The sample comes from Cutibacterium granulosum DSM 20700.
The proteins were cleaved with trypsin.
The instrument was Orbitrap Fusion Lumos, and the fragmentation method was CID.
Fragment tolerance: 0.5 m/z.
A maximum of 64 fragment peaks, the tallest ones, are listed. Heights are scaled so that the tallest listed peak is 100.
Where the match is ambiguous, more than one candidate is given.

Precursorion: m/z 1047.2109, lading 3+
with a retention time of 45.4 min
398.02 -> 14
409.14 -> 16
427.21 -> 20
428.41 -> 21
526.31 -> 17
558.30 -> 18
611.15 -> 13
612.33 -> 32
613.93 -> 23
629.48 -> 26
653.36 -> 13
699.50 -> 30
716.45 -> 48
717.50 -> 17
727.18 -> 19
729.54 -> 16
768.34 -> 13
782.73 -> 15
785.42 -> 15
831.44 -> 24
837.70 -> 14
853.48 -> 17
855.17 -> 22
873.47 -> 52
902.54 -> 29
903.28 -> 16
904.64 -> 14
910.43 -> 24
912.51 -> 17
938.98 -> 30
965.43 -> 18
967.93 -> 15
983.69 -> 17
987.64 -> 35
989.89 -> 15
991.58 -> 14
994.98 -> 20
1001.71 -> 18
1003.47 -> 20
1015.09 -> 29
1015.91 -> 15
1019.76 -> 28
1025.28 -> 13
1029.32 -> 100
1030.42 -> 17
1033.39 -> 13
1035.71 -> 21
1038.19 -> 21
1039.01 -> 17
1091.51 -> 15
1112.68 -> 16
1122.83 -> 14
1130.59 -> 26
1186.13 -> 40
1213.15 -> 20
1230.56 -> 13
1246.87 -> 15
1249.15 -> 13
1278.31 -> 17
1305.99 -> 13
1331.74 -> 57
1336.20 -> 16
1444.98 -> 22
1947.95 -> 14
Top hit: SAPDVDGKPALSVANSSVITTQVADSAPSAKR
Est. probability: 90%
Error: -1.5 ppm | Bond coverage: 11 of 31 | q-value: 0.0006 | Neutral mass: 3138.611 Da
Fragment ions: 526.31 -> b11++, 558.30 -> y5, 612.33 -> y6-NH3, 629.48 -> y6, 699.50 -> y7-NH3, 716.45 -> y7, 717.50 -> y7 iso1, 831.44 -> y8, 902.54 -> y9, 1001.71 -> y20++ or y10, 1112.68 -> y11-NH3, 1186.13 -> y24++, 1230.56 -> y12, 1278.31 -> y26++, 1331.74 -> y13, 1336.20 -> y27++